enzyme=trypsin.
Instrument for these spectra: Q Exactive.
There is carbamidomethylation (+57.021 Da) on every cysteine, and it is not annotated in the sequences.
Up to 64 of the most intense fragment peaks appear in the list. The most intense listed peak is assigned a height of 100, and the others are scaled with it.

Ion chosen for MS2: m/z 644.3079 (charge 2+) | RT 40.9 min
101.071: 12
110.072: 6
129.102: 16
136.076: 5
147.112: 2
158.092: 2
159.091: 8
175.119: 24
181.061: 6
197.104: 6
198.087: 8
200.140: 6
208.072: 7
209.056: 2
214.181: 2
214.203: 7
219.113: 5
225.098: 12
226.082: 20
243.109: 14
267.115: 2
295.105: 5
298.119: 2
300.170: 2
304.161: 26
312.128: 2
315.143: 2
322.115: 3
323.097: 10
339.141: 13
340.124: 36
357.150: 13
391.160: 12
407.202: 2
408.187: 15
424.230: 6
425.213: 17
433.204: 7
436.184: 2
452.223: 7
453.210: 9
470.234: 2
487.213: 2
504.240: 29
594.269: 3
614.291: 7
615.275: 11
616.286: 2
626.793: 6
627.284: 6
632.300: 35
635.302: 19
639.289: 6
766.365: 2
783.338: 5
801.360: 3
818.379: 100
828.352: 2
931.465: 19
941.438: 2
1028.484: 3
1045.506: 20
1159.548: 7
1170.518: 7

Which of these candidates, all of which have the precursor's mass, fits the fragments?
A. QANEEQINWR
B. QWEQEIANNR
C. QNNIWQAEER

Option C. Totals of matched b and y ions: 2 for A, 3 for B and 12 for C.

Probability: 0.99
Peak annotations:
mz,ion
175.119,y1
304.161,y2
433.204,y3
504.240,y4
632.300,y5
818.379,y6
931.465,y7
1045.506,y8
1159.548,y9
243.109,b2
357.150,b3
470.234,b4
158.092,y1-NH3
487.213,y4-NH3
614.291,y5-H2O
615.275,y5-NH3
1028.484,y8-NH3
225.098,b2-H2O
226.082,b2-NH3
339.141,b3-H2O
340.124,b3-NH3
452.223,b4-H2O
453.210,b4-NH3
639.289,b5-NH3
766.365,b6-H2O
101.071,a1
635.302,prec-H2O 2+
300.170,int. IW
315.143,int. WQ
159.091,imm(W)